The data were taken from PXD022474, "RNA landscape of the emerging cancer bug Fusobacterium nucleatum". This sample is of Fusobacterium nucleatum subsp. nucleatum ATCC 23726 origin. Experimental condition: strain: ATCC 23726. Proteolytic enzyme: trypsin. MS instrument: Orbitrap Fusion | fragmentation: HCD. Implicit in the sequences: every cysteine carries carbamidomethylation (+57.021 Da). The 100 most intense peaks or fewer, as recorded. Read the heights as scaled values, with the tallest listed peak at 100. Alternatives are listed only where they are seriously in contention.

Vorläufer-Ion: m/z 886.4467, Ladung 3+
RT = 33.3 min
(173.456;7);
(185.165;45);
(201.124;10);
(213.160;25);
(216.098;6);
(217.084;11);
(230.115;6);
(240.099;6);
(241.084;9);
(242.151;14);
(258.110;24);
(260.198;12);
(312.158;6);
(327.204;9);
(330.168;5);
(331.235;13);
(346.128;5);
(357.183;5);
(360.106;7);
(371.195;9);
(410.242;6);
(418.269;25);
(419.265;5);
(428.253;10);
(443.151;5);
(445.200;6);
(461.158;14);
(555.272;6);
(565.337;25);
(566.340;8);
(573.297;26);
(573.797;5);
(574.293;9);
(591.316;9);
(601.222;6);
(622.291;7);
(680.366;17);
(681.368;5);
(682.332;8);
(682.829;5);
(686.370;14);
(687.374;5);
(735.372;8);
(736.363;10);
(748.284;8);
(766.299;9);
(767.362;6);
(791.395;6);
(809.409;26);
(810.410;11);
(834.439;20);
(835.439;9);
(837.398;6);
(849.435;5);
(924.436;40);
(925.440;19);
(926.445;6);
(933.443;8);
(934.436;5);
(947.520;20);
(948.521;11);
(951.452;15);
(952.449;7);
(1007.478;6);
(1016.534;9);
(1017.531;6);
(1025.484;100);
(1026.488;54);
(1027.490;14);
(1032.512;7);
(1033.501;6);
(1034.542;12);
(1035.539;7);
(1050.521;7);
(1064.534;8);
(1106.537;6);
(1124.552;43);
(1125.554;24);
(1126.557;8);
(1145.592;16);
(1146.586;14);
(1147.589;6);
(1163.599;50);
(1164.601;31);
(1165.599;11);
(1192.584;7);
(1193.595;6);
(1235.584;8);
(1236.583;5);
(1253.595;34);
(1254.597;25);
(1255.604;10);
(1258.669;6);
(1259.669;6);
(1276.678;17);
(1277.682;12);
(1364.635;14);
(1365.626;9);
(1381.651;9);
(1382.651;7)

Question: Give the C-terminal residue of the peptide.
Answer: K = lysine.

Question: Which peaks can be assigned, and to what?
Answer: 260.198 y2 | 331.235 y3 | 418.269 y4 | 565.337 y5 | 680.366 y6 | 809.409 y7 | 924.436 y8 | 1025.484 y9 | 1124.552 y10 | 1253.595 y11 | 1381.651 y12 | 213.160 b2 | 327.204 b3 | 428.253 b4 | 591.316 b5 | 834.439 b7 | 947.520 b8 | 1163.599 b10 | 1276.678 b11 | 201.124 y4-17^2 | 791.395 y7-18 | 1007.478 y9-18 | 1106.537 y10-18 | 1235.584 y11-18 | 1364.635 y12-17 | 682.332 y12-18^2 | 410.242 b4-18 | 574.293 b5-17 | 1145.592 b10-18 | 1258.669 b11-18 | 185.165 a2 | 216.098 int. NT | 217.084 int. SE | 230.115 int. QE-28 | 240.099 int. QE-18 | 242.151 int. IQ | 258.110 int. QE | 312.158 int. ISE-18 | 330.168 int. ISE | 346.128 int. TDE | 360.106 int. DED | 371.195 int. EIQ | 566.340 y5+i | 681.368 y6+i | 682.829 y12-18^2+i | 810.410 y7+i | 835.439 b7+i | 925.440 y8+i | 926.445 y8+2i | 948.521 b8+i | 1026.488 y9+i | 1027.490 y9+2i | 1125.554 y10+i | 1126.557 y10+2i | 1146.586 b10-18+i | 1147.589 b10-18+2i | 1164.601 b10+i | 1165.599 b10+2i | 1236.583 y11-18+i | 1254.597 y11+i | 1255.604 y11+2i | 1259.669 b11-18+i | 1277.682 b11+i | 1382.651 y12+i

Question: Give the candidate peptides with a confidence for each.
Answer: IVNTYKDISEIQEVTDEDFSAIK, 99%